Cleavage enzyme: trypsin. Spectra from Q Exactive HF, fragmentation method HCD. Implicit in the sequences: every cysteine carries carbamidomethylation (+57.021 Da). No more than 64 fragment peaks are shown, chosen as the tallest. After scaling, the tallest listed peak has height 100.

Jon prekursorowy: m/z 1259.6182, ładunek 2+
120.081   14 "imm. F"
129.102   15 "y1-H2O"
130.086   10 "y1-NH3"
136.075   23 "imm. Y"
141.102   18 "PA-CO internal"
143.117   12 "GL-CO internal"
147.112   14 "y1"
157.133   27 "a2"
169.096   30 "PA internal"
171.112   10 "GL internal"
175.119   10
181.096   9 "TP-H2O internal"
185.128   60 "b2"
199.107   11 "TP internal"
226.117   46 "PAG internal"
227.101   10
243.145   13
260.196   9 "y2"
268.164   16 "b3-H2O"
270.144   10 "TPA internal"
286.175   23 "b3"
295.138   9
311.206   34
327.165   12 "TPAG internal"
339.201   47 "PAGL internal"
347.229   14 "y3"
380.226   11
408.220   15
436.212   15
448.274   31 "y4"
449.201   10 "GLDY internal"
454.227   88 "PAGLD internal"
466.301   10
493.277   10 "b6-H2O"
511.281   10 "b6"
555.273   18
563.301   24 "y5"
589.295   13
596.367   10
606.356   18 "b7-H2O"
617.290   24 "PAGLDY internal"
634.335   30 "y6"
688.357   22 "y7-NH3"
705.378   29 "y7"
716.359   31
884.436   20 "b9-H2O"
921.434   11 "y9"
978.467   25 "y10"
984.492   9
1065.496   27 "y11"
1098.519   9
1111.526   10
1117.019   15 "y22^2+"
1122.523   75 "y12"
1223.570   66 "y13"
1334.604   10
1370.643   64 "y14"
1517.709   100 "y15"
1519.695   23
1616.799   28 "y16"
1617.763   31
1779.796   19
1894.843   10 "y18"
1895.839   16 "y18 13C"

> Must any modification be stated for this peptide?
None to report.

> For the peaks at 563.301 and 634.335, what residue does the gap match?
The two peaks differ by 71.034; this matches alanine (A), residue mass 71.037.

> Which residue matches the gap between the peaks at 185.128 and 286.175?
The gap equals 101.047 and corresponds to threonine (T), which has a residue mass of 101.048.

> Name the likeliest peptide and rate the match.
1) ALTPAGLDYVFFTGSGSEAADTSLK | confident